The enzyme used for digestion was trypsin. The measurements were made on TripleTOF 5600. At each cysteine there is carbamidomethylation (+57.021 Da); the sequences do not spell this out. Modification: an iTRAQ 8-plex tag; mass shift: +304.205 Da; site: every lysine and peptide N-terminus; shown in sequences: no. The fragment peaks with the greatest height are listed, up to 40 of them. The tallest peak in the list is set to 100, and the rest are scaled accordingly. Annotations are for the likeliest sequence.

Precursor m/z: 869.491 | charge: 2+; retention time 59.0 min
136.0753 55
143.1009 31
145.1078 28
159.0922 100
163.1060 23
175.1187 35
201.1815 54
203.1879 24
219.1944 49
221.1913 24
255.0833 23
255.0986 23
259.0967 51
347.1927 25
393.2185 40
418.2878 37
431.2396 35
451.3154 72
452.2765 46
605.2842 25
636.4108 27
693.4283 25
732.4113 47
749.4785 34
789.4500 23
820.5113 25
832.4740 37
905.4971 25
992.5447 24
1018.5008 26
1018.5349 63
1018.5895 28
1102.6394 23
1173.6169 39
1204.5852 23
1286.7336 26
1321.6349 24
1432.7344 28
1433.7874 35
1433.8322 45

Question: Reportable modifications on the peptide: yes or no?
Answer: The answer is no.

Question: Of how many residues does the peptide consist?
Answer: It contains 13 residues.

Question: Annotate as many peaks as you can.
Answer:
| m/z | ion |
|---|---|
| 175.1187 | y1 |
| 393.2185 | y3 |
| 452.2765 | b1 |
| 636.4108 | b3 |
| 749.4785 | b4 |
| 820.5113 | b5 |
| 1173.6169 | y11 |
| 1286.7336 | y12 |

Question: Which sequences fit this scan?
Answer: FIALAEAIPDFAR
Chance of being right: 99%

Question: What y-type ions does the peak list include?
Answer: y1, y3, y11 and y12.

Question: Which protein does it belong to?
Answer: NPH3 domain-containing protein (Ahy_A03g011165, A0A445DPU8), residues 448 to 460 (not unique: other genes encoding it, 2).

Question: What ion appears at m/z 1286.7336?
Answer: Ion y12 is the peak at m/z 1286.7336: the last 12 residues (IALAEAIPDFAR), charge 1+.